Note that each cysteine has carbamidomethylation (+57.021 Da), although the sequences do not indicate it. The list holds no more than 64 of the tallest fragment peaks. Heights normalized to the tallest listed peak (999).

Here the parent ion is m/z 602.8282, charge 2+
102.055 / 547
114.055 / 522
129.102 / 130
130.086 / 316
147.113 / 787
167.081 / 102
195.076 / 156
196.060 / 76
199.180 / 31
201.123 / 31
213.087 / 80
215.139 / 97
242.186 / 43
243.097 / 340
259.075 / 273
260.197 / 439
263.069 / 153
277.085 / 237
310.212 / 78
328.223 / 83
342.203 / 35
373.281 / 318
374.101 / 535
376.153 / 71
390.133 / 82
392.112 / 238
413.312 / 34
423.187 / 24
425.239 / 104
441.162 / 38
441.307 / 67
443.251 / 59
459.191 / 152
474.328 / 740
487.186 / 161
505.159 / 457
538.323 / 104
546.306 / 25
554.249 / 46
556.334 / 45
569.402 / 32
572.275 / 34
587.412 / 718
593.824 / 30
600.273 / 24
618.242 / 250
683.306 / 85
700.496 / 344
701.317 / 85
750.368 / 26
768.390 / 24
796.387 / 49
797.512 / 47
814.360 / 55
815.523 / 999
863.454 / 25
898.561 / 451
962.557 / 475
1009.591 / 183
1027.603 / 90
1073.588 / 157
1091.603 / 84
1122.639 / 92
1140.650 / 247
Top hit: [Acetyl]-AEM[Oxidation]DLLTIIK - secure
PTMs: acetylation on the N-terminus and oxidation on M3
Formula: C53H93N11O18S
Calculated monoisotopic mass: 1203.6421 Da
Error: -0.2 ppm
Matched intensity: 84%
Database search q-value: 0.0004
Order taken from the database: none
Peak labels: 102.06 Imm-E | 114.06 b1 | 129.10 y1-H2O | 130.09 y1-NH3 | 147.11 y1 | 215.14 int. LT | 242.19 y2-H2O | 243.10 b2 | 259.08 int. EM[Oxidation]-H2O | 260.20 y2 | 263.07 int. M[Oxidation]D | 277.09 int. EM[Oxidation] | 310.21 int. LLT-H2O | 328.22 int. LLT | 342.20 int. DLL | 373.28 y3 | 374.10 int. EM[Oxidation]D-H2O | 376.15 int. M[Oxidation]DL | 390.13 b3 | 392.11 int. EM[Oxidation]D | 441.16 b4-CH4SO | 441.31 int. LLTI | 443.25 int. DLLT | 474.33 y4 | 505.16 b4 | 546.31 y9(2+) | 554.25 b5-CH4SO | 569.40 y5-H2O | 587.41 y5 | 593.82 p-H2O(2+) | 618.24 b5 | 700.50 y6 | 797.51 y7-H2O | 814.36 b7-H2O | 815.52 y7 | 898.56 y8-CH4SO | 962.56 y8 | 1027.60 y9-CH4SO | 1073.59 y9-H2O | 1091.60 y9

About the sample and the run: Sample organism: Nicotiana benthamiana. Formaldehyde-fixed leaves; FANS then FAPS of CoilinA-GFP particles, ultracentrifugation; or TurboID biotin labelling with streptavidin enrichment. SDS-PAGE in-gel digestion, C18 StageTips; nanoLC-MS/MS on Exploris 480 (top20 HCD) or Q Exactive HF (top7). Sample conditions: material: leaf nuclear fractions and isolated Cajal bodies; extract: fluorescence-activated sorted nuclei and particles, crosslink reversed; method: label-free, Orbitrap Exploris 480, top20 HCD; pooled peak list. The protease used was trypsin. Peaks come from MaxQuant's processed lists, in which most multiply charged fragments are given as 1+.